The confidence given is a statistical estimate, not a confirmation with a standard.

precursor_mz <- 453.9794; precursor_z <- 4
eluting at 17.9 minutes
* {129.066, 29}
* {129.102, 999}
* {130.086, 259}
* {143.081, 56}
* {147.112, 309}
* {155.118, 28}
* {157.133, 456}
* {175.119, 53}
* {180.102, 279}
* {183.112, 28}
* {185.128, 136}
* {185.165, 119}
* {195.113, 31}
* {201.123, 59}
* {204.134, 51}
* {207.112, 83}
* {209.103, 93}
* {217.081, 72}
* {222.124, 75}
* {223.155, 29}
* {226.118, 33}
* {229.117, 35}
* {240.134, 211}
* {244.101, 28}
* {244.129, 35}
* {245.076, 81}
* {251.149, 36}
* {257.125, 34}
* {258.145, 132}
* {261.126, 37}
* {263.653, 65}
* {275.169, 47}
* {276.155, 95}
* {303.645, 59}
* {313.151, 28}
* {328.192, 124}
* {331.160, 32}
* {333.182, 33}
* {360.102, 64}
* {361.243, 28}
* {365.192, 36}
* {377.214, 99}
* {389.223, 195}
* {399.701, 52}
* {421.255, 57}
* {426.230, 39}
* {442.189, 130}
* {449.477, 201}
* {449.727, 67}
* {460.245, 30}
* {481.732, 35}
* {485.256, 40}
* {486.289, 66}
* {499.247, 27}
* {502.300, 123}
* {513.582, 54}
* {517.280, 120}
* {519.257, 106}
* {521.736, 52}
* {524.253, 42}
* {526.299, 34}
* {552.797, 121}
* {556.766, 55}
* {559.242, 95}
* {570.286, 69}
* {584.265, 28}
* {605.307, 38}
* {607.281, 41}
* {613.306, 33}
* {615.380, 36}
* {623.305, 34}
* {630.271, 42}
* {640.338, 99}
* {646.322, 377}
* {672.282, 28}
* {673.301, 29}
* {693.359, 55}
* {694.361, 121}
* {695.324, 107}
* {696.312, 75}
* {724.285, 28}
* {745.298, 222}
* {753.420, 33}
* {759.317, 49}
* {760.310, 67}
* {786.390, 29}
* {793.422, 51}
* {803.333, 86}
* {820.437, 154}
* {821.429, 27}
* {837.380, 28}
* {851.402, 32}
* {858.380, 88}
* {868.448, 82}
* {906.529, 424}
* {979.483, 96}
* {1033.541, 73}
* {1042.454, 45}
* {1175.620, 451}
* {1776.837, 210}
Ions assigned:
147.112  y1 +K
276.155  y2 +E
526.299  y4 +HI
263.653  y4²⁺
640.338  y5 +N
753.420  y6 +L
377.214  y6²⁺
868.448  y7 +D
499.247  y8²⁺ +E
556.766  y9²⁺ +D
613.306  y10²⁺ +L
519.257  y13³⁺ +SDK
258.145  b2 +EK
129.102  y1-H2O
130.086  y1-NH3
623.305  y5-NH3
979.483  y8-H2O
240.134  b2-H2O
442.189  b4-H2O
570.286  b5-H2O
399.701  b7-H2O²⁺
1042.454  b9-H2O
521.736  b9-H2O²⁺
449.477  p-H2O⁴⁺
449.727  p-NH3⁴⁺
313.151  internal-KSD-H2O
331.160  internal-KSD
360.102  internal-DED
365.192  internal-LNH
Sequence: EKSDKLDEDLNHIEK (confident, 99%)
Mods: none
Formula: C76H125N21O30
Calculated mass: 1811.8901 Da
Precursor mass error: -0.9 ppm
Share of listed intensity explained: 36%
Protein: Sorting nexin-4 (SMACR_02936, A0A8S8ZZN3)
Protein positions: 256-270
Species: Sordaria macrospora

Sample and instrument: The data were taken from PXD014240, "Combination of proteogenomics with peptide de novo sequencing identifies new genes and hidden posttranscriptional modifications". Biological source: Sordaria macrospora. Conditions of this sample: strain: R19027 (wild type); genotype: wild type; genome: PRJNA391581; material: mycelium; time: 7 days; medium: BMM liquid medium; method: trypsin digestion, pH 8. Enzymatic digestion was performed using trypsin.